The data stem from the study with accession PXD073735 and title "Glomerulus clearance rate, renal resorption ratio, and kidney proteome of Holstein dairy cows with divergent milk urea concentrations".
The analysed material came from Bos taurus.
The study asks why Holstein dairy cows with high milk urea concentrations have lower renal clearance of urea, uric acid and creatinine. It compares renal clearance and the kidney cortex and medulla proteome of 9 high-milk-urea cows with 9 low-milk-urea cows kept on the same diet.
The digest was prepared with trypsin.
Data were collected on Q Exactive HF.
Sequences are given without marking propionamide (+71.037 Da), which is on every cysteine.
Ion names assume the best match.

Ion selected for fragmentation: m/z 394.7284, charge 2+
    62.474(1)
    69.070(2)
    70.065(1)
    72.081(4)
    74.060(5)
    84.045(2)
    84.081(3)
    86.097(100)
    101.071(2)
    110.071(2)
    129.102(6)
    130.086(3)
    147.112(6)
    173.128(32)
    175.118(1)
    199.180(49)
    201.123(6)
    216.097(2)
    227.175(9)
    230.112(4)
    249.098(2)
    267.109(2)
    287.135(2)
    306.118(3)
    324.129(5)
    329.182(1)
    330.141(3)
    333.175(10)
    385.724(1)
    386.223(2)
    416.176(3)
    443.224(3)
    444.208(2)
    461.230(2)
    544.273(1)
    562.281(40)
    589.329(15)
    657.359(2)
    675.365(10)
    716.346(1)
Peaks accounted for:
imm T 74.060
imm E-H2O 84.045
imm K-NH3 84.081
imm L/I 86.097
imm Q 101.071
y(1)-H2O 129.102
y(1)-NH3 130.086
y(1) 147.112
a(2) 199.180
b(2) 227.175
internal-TQ 230.112
internal-TQG 287.135
y(6)-H2O(2+) 329.182
y(3) 333.175
parent-H2O(2+) 385.724
internal-TQGE 416.176
y(4)-H2O 443.224
y(4)-NH3 444.208
y(4) 461.230
y(5)-H2O 544.273
y(5) 562.281
y(6)-H2O 657.359
y(6) 675.365
Peptide call: IITQGEK
Confidence in the match: very strong
Modifications: none
Chemical formula: C34H61N9O12
Calculated mass: 787.4440 Da
Mass error: -2.2 ppm
Bonds covered: 5 of 6
Protein match: cAMP-dependent protein kinase type II-alpha regulatory subunit (PRKAR2A, P00515)
Residues: 285-291
Species: Bos taurus
Neutral mass: 787.442 Da
Order not shown by the fragments: G5-E6